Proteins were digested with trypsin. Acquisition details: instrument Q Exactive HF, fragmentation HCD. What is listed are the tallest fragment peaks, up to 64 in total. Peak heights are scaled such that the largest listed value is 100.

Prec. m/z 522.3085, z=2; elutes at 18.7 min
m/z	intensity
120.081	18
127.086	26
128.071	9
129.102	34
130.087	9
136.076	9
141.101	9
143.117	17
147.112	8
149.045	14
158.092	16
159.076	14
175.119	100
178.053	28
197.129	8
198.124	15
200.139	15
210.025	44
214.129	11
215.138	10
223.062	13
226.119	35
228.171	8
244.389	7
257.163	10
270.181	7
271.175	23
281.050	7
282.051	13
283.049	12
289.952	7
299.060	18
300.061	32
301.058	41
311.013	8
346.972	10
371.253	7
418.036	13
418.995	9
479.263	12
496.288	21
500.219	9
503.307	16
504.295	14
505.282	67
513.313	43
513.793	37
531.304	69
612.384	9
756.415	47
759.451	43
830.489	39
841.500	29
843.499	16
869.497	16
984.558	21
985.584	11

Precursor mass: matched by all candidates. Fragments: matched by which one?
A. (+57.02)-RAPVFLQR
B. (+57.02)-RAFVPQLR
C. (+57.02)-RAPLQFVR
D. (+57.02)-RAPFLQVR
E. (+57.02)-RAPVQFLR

Select B ((+57.02)-RAFVPQLR).

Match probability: 0.90
Identified fragments: [(175.119, "y1"), (513.313, "y4"), (257.163, "y4^2"), (612.384, "y5"), (759.451, "y6"), (830.489, "y7"), (214.129, "b1"), (531.304, "b4"), (756.415, "b6"), (869.497, "b7"), (158.092, "y1-NH3"), (271.175, "y2-NH3"), (496.288, "y4-NH3"), (503.307, "a4"), (841.500, "a7"), (513.793, "parent-NH3^2"), (197.129, "int VP"), (198.124, "int PQ-CO"), (226.119, "int PQ"), (120.081, "immonium F")]